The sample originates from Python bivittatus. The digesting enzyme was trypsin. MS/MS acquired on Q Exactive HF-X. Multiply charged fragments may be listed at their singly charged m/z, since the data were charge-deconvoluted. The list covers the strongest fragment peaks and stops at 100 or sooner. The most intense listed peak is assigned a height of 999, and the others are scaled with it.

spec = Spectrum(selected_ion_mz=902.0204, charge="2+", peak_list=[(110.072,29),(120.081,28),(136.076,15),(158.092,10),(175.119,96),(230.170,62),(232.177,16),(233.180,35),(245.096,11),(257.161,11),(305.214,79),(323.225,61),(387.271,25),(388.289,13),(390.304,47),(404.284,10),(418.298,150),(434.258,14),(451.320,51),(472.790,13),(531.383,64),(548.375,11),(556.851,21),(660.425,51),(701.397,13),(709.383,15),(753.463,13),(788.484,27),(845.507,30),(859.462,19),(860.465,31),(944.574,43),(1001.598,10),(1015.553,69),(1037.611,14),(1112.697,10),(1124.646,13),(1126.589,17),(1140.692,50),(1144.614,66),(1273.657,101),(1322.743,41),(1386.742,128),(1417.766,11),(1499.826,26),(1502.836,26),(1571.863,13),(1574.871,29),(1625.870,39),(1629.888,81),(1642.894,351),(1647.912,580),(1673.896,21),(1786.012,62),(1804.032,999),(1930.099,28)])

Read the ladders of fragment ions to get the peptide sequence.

Precursor (2+) at m/z 902.0204: neutral mass 1802.026 Da.

y series | from C-terminus | start H2O + H+ (19.018):
y1 175.119: +156.101 = R
y3 387.271: +212.152 = perhaps L/I + V (order unknown)
y ion 701.397: +314.126 = perhaps Q + W (order unknown)
y ion 859.462: +158.065 = perhaps A + S, or G + T (order unknown)
y ion 1015.553: +156.091 = perhaps R, or G + V (order unknown)
MH+ minus the last y ion: 787.48 = a stretch of undetermined residues

Reading the b ions from the N-terminus, with a proton (1.007) as the start:
b1 418.298: +417.291 = L/I with the terminal +304.21
b2 531.383: +113.085 = L/I
b3 660.425: +129.042 = E
b4 788.484: +128.059 = Q
b5 845.507: +57.023 = G
b6 944.574: +99.067 = V
b7 1001.598: +57.024 = G

Joining the ladders at b 1001.598 and y 701.397: 101.05 = T

Partial sequence: [TMTpro]-LLEQGVGT[314.126][212.152]R. Mass does not tell L from I, so L stands for either.

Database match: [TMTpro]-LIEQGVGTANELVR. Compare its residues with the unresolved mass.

314.126 Da is ANE, whose residues add up to 314.123.
212.152 Da is LV, whose residues add up to 212.152.
Whole peptide: calculated 1802.022 Da, measured 1802.026.

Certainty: 0.99
Identified fragments:
158.092	y1-17
175.119	y1
257.161	y2-17
305.214	intact tag
387.271	y3
390.304	a1
418.298	b1
531.383	b2
660.425	b3
701.397	y6
788.484	b4
845.507	b5
859.462	y8
944.574	b6
1001.598	b7
1015.553	y10
1126.589	y11-17